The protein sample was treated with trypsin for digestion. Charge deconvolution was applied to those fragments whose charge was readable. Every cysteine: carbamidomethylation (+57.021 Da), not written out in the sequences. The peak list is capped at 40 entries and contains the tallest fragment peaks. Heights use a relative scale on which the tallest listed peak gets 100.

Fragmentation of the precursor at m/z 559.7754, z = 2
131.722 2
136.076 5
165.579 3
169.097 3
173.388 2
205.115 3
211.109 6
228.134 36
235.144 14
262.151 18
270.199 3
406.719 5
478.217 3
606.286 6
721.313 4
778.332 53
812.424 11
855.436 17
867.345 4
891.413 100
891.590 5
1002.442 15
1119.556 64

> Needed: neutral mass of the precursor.
1117.536 Da = 2 × (m/z − 1.00728).

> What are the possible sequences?
VQLGDQTDSR
Match confidence: 0.99

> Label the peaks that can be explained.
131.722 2 ?
136.076 5 ?
165.579 3 ?
169.097 3 ?
173.388 2 ?
205.115 3 ?
211.109 6 b2-NH3
228.134 36 b2
235.144 14 ?
262.151 18 y2
270.199 3 ?
406.719 5 ?
478.217 3 y4
606.286 6 y5
721.313 4 y6
778.332 53 y7
812.424 11 ?
855.436 17 ?
867.345 4 ?
891.413 100 y8
891.590 5 ?
1002.442 15 y9-NH3
1119.556 64 ?

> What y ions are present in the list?
y2, y4, y5, y6, y7 and y8.

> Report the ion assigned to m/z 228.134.
m/z 228.134 = b2; the first 2 residues (VQ), charge 1+.

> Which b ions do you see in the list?
b2.

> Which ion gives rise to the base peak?
What appears at m/z 891.413 is y8, namely the last 8 residues (LGDQTDSR), charge 1+.